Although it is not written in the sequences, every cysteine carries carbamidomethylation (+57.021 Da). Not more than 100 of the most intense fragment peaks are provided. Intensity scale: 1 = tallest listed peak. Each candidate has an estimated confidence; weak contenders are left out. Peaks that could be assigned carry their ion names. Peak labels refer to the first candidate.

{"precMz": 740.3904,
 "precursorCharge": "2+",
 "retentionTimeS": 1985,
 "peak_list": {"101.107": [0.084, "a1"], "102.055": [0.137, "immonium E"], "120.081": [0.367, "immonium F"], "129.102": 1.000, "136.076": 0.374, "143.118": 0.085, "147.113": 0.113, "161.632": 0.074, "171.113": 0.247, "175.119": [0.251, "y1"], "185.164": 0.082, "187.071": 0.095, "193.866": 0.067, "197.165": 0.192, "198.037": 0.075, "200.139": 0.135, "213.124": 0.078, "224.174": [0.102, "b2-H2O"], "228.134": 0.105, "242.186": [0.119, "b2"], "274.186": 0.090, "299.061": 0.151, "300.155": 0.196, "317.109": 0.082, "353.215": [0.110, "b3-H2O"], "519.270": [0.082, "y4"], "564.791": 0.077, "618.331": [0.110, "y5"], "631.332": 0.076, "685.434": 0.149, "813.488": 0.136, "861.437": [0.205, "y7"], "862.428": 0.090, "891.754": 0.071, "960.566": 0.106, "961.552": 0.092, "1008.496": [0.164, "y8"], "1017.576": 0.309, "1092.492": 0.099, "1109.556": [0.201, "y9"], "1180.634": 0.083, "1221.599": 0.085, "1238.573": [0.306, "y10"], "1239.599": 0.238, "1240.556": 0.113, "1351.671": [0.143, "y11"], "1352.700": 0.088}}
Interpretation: KIETFGWVWSAR
Confidence: 99%
PTMs: none
Theoretical neutral mass: 1478.7670 Da
Backbone bonds with an ion: 8 of 11
Taxon: Anncaliia algerae
Observed mass: 1478.766 Da
Residues whose order the peaks leave open: G6-W7, W9-A11
Another precursor seems to contribute: LGEYGFQNALIVR, 2+, precursor 740.40. Ions: b2 171.113, y2 274.186, b3 300.155, y6 685.434, y7 813.488, y8 960.566, y9 1017.576

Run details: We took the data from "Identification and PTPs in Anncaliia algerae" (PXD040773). The sample originates from Anncaliia algerae. Experimental condition: material: purified polar tubes from germinated spores; extract: total extract: 2.5% SDS with 100 mM DTT. Protease for the digest: trypsin. Spectra were acquired by HCD fragmentation; the instrument was Q Exactive HF.